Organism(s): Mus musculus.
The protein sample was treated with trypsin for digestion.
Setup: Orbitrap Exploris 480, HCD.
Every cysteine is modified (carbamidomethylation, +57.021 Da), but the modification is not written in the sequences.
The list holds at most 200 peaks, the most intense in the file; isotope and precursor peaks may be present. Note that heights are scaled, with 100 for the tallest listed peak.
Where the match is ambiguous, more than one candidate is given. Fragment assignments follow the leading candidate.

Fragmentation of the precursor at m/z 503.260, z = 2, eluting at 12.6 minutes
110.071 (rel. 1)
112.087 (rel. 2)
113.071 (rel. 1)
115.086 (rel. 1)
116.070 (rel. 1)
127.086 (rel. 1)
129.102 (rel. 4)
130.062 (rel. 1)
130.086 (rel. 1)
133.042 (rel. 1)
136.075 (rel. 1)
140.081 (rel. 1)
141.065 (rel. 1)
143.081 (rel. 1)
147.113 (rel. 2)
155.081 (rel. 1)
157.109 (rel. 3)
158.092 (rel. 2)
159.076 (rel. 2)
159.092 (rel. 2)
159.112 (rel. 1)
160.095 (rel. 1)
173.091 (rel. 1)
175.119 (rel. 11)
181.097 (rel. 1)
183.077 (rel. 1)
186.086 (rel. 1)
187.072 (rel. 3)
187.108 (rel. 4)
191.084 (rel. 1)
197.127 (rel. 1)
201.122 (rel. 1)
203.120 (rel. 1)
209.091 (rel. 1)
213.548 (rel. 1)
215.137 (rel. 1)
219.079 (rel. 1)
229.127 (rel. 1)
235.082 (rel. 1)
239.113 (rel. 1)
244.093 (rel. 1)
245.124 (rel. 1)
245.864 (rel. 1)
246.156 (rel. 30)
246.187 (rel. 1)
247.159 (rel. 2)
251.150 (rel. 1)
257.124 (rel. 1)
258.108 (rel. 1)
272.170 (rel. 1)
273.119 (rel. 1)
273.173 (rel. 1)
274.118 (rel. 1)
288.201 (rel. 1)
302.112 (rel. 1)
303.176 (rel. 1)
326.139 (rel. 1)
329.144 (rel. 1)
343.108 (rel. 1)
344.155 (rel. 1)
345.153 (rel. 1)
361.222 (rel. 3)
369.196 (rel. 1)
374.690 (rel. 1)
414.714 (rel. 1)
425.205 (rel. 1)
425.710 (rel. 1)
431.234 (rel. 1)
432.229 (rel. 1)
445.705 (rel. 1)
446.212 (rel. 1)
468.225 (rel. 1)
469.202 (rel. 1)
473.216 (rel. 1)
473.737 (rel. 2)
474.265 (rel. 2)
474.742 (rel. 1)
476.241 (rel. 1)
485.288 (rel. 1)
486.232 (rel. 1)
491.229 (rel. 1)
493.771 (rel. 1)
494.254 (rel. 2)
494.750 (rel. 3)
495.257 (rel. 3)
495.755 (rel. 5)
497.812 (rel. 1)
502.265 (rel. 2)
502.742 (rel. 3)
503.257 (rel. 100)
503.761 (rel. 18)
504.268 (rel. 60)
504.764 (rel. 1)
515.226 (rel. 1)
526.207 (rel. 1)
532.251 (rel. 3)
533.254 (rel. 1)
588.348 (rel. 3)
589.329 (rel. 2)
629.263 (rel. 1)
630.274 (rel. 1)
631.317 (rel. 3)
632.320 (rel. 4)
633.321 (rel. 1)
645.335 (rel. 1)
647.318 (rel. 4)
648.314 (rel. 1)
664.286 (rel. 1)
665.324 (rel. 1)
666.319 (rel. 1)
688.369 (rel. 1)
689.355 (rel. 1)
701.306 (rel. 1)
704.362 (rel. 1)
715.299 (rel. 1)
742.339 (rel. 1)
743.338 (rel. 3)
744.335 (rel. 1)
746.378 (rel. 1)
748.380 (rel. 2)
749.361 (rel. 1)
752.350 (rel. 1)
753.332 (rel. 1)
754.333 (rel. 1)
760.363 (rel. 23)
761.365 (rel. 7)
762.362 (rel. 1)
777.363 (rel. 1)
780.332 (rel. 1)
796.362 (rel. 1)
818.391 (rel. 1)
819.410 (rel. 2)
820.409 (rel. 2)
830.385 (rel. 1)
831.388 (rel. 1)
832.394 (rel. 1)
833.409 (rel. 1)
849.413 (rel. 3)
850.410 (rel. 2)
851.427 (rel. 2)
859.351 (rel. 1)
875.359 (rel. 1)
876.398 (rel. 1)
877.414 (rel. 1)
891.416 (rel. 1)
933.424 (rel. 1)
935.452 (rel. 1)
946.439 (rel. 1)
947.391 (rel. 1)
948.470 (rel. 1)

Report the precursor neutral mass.
Take the m/z, subtract 1.00728, multiply what remains by 2, and you get 1004.505 Da.

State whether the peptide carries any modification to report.
No.

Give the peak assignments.
y(1)+ at 175.119, y(2)+ at 246.156, y(4)+ at 474.265, y(6)+ at 752.350, y(7)+ at 849.413, y(7)++ at 425.205, b(4)+ at 532.251, b(5)+ at 645.335, b(6)+ at 760.363, b(7)+ at 831.388, y(1)-H2O+ at 157.109, y(1)-NH3+ at 158.092, y(2)-NH3+ at 229.127, y(3)-NH3+ at 344.155, b(4)-NH3+ at 515.226, b(6)-NH3+ at 743.338, precursor-H2O++ at 494.254, precursor-NH3++ at 494.750, precursor++ at 503.257, internal-DA-CO at 159.076, internal-DA at 187.072, imm R-NH3 at 112.087, imm Y at 136.075, y(2)+ isotope at 247.159, precursor++ isotope at 503.761, b(4)+ isotope at 533.254, b(6)-NH3+ isotope at 744.335, b(6)+ isotope at 761.365, b(6)+ 2nd isotope at 762.362, b(7)+ isotope at 832.394, y(7)+ isotope at 850.410

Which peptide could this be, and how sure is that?
RPYDLDAR
Certainty: 0.99
Alternatives: none in contention

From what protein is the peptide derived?
Scaffold attachment factor B2 (Safb2, Q80YR5), residues 772 to 779.

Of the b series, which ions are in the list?
b4, b5, b6 and b7.